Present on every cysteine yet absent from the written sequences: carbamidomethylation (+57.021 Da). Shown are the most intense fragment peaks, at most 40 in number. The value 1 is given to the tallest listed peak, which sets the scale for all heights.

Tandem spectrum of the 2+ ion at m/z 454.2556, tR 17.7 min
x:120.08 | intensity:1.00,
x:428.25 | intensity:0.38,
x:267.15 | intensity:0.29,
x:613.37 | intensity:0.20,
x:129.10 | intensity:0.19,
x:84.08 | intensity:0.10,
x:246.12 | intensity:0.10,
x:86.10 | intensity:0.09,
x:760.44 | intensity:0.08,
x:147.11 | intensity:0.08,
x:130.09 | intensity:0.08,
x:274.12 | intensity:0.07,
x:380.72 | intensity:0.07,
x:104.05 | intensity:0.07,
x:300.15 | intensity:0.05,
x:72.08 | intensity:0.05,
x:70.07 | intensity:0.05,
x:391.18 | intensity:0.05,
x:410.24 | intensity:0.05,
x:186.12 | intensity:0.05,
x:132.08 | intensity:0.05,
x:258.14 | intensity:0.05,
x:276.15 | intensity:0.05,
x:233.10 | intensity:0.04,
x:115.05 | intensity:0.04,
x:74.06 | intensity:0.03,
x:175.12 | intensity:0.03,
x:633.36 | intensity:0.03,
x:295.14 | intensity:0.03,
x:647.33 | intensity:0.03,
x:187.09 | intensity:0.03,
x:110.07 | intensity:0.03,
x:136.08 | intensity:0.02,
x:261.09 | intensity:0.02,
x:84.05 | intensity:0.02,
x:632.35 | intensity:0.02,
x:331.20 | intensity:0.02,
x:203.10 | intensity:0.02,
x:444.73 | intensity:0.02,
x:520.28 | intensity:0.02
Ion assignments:
imm(P) 70.07
imm(K-NH3) 84.08
imm(F) 120.08
y1-H2O 129.10
y1-NH3 130.09
y1 147.11
GK internal 186.12
a2 267.15
b2 295.14
y3 331.20
y7++ 380.72
y4-H2O 410.24
y4 428.25
y6 613.37
y7 760.44
Top hit: FFGKPPSK (confidence 99%)
Mass error: +0.3 ppm; Matched intensity: 72%; Bonds covered: 5 of 7; Organism: Myxococcus xanthus; Precursor neutral mass: 906.497 Da; Order not shown by the fragments: G3-K4, P6-S7

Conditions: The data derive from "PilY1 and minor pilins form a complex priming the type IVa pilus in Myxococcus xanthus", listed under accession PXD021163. The sample derives from Myxococcus xanthus DK 1622. Experimental condition: strain: DK1622 derivative. Enzyme: trypsin. Instrument for these spectra: Q Exactive.